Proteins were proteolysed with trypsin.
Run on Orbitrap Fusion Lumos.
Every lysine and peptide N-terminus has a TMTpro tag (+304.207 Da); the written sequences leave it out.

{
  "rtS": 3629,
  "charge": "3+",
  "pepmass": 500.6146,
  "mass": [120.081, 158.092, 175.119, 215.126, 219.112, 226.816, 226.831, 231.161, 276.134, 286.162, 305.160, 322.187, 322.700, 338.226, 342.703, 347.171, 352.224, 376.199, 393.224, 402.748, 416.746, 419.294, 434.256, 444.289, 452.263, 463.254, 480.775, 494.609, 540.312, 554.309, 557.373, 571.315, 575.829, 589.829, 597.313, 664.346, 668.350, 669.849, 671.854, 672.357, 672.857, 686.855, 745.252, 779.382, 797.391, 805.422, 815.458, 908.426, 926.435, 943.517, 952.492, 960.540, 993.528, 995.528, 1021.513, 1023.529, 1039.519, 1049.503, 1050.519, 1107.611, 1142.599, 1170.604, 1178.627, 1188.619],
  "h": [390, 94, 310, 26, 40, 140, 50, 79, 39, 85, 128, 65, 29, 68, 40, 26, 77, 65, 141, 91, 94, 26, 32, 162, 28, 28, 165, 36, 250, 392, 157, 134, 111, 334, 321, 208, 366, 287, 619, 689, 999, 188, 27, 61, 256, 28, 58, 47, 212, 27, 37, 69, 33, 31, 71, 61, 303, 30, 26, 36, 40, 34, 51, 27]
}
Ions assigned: y1 175.119, y2 322.187, y3 393.224, y5 597.313, y6 668.350, y7 797.391, y8 926.435, y9 1039.519, b1^2 231.161, b3^2 352.224, b4^2 416.746, b5^2 452.263, b6 960.540, b6^2 480.775, b7 1107.611, b7^2 554.309, b8^2 589.829, y1-NH3 158.092, y2-NH3 305.160, y3-NH3 376.199, y7-H2O 779.382, y8-H2O 908.426, y9-H2O 1021.513, b2-NH3 557.373, b4-NH3 815.458, b6-NH3 943.517, precursor-H2O^3 494.609, internal FA 219.112, internal AGF 276.134, internal AGFA 347.171, immonium F 120.081
Peptide matches:
  RLEEAGFAFR	0.99
Modified residues: only the fixed ones; Chemical formula: C62[13C]7H107N17[15N]2O18; Share of listed intensity explained: 49%; Cleavages seen: 9 of 9; Residues the ladder does not order: none